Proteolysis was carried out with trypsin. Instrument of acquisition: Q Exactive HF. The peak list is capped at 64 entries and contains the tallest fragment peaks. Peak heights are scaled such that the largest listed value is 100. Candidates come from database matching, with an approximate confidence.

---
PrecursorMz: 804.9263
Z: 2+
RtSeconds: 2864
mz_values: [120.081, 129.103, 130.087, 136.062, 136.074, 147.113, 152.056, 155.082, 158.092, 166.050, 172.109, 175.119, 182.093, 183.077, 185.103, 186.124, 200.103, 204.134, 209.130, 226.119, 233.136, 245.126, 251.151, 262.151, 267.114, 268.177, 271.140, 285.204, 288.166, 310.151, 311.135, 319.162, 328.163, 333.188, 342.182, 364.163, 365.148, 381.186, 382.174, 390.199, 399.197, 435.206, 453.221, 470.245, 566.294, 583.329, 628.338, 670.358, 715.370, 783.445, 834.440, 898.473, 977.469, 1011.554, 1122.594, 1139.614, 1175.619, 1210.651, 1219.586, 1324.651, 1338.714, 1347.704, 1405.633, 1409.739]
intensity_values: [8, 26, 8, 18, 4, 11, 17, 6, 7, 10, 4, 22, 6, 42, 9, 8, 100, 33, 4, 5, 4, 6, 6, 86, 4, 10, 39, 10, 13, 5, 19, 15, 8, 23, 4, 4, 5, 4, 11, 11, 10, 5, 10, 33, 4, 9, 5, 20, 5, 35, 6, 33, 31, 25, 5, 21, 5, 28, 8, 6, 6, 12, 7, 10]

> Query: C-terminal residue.
Residue: arginine (R).

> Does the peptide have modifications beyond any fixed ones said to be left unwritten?
The answer is no.

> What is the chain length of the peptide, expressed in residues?
A total of 15 residues.

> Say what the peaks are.
b2: 200.103
b2-NH3: 183.077
b3: 271.140
y7: 783.445
y8: 898.473
y11: 1210.651
y9: 1011.554
y3: 333.188
y1: 175.119
b11: 1139.614
y6: 670.358
b4-NH3: 382.174
b4: 399.197
y4-NH3: 453.221
y13: 1409.739
y5: 583.329
int(QAQ): 328.163
y1-NH3: 158.092
b2-H2O: 182.093
int(IH): 251.151
y12: 1338.714
b4-H2O: 381.186
a2: 172.109

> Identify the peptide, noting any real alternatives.
1) AQAQAQLDLSIHGTR: 99%

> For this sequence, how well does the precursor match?
Using the theoretical m/z of 804.9263, one obtains an error of 0.0 ppm.

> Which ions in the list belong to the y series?
y1, y3, y5, y6, y7, y8, y9, y11, y12 and y13.